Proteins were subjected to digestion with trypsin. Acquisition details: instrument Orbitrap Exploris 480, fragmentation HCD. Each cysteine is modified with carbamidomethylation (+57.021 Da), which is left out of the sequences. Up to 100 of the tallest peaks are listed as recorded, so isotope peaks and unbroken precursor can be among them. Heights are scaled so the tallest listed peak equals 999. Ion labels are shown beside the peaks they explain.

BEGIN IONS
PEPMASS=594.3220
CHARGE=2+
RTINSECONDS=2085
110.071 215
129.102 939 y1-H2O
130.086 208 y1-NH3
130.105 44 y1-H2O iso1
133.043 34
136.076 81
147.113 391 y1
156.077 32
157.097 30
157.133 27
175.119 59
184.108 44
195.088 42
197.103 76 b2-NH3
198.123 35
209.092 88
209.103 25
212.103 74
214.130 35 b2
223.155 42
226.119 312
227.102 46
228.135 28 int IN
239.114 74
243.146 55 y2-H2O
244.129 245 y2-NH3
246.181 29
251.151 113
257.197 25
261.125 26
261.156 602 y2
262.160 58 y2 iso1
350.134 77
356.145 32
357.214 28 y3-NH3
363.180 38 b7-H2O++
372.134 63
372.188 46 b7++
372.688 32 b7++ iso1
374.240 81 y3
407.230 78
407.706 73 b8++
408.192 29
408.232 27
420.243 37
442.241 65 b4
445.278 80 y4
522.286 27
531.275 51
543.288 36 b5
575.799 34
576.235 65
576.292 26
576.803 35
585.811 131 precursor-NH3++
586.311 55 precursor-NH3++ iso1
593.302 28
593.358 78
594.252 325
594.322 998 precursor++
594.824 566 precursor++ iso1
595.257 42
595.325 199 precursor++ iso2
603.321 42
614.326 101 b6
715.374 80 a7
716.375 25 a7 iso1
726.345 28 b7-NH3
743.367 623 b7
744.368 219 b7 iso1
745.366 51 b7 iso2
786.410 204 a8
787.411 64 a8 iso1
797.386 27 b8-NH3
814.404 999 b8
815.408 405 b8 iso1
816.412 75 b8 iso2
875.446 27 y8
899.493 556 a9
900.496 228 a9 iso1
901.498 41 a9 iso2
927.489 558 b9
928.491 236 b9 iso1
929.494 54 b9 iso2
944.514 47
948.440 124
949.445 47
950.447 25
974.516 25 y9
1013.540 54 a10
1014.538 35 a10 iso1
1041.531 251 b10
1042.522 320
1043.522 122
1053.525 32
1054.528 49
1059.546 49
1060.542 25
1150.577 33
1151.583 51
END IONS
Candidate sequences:
* GRVETAEAINK, 99%
Modified residues: none
Molecular formula: C49H86N16O18
Theoretical neutral mass: 1186.6306 Da
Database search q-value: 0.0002
Precursor neutral mass: 1186.629 Da